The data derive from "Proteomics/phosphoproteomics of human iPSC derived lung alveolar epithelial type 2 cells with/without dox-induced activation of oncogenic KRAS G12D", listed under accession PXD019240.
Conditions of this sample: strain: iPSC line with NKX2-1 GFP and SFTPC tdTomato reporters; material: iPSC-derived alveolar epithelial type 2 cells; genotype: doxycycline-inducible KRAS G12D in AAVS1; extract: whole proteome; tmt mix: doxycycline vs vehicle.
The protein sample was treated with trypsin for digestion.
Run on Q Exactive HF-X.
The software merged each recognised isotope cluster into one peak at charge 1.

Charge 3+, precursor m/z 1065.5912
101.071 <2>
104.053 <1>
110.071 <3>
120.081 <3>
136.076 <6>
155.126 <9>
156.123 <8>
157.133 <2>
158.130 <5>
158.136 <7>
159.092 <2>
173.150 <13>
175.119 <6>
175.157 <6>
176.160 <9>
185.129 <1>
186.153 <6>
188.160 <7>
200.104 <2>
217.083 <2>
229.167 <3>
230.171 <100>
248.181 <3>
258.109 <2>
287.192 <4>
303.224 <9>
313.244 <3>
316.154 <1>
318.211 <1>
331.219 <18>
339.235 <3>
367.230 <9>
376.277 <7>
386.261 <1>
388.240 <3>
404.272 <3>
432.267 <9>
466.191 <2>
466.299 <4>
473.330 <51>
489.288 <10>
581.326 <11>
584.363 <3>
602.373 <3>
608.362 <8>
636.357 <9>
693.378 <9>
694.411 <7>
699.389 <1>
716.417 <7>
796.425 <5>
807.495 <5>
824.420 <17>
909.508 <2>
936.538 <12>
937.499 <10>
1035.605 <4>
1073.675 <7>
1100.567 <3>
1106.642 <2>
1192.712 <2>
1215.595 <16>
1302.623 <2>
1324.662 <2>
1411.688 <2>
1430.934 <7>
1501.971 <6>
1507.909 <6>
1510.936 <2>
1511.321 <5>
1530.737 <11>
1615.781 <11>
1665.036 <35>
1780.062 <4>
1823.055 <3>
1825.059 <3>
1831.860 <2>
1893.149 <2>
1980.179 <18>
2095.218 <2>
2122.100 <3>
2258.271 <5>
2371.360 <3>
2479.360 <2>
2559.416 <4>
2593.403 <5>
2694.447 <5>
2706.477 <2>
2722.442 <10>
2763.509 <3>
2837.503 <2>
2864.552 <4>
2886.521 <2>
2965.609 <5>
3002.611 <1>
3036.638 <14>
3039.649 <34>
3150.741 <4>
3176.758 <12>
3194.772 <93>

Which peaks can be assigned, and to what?
y_1 (376.277); y_2 (473.330); y_3 (602.373); y_4 (716.417); y_5 (1073.675); y_6 (1430.934); y_7 (1501.971); y_8 (1665.036); y_9 (1780.062); y_10 (1893.149); y_11 (1980.179); y_12 (2095.218); y_13 (2258.271); y_14 (2371.360); y_16 (2559.416); y_17 (2706.477); y_18 (2763.509); y_19 (2864.552); b_1 (331.219); b_2 (432.267); b_3 (489.288); b_4 (636.357); b_5 (693.378); b_6 (824.420); b_7 (937.499); b_8 (1100.567); b_9 (1215.595); b_10 (1302.623); b_12 (1530.737); b_15 (2122.100); b_16 (2479.360); b_17 (2593.403); b_18 (2722.442); y_3-H2O (584.363); y_4-NH3 (699.389); a_1 (303.224); a_2 (404.272); a_4 (608.362); a_6 (796.425); a_7 (909.508); a_18 (2694.447); parent (3194.772); immonium M (104.053); immonium F (120.081); immonium Y (136.076); tag ion (230.171)

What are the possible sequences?
(+229.16)-TTGFGMIYDSLDYAK(+229.16)K(+229.16)NEPK(+229.16) (prob. 0.99)